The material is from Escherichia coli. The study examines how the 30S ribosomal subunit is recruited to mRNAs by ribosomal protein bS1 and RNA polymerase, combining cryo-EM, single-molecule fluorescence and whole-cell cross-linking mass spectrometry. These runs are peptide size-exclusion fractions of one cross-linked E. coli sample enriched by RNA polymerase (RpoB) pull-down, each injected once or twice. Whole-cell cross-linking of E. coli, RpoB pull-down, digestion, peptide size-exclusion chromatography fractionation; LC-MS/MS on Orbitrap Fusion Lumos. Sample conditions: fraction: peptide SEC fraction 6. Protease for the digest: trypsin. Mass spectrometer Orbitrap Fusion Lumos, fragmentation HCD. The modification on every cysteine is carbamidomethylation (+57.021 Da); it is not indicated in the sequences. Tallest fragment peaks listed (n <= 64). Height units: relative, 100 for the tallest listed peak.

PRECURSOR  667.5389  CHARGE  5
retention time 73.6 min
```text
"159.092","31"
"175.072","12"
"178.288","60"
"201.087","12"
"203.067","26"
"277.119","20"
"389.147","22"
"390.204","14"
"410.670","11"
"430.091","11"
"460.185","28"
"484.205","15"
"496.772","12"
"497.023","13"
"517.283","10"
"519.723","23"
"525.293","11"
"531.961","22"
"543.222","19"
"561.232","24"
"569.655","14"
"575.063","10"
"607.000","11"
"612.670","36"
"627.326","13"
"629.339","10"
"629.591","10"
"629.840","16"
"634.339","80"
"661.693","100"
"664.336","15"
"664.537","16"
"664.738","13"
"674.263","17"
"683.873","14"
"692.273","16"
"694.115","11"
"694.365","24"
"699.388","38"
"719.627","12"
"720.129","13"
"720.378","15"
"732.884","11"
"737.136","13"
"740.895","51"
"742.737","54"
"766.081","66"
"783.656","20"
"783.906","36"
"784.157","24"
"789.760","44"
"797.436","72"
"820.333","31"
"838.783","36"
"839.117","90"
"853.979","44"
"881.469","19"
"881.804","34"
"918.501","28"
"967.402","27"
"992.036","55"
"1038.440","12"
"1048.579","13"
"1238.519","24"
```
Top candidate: SDWATMQFAAEIFEILNVPHHVEVVSAHR
Confidence: 0.99
Calculated mass: 3332.6401 Da
Matched intensity: 70%
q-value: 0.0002
Protein: N5-carboxyaminoimidazole ribonucleotide mutase (purE, P0AG19)
Protein's organism: Escherichia coli
Residues the ladder does not order: S1-D2, A10-E11, P19-H20, H21-V22, E23-R29
Peak annotations:
661.693 → y17^3
839.117 → y22^3 isotope
634.339 → y11^2
797.436 → y7
766.081 → y20^3
992.036 → y17^2
740.895 → y13^2
789.760 → y21^3
853.979 → y15^2
699.388 → y18^3
612.670 → y16^3
838.783 → y22^3
881.804 → y23^3 isotope
820.333 → b7
159.092 → immonium W
918.501 → y16^2
460.185 → b4
967.402 → b8
203.067 → b2
561.232 → b5
1238.519 → b11
389.147 → b3
531.961 → y14^3
277.119 → internal FE
543.222 → b5-H2O
881.469 → y23^3
674.263 → b6-H2O
692.273 → b6
569.655 → y15^3
683.873 → y12^2
390.204 → internal EIF
1048.579 → y18^2
1038.440 → b9
175.072 → a2
201.087 → internal AE
517.283 → y9^2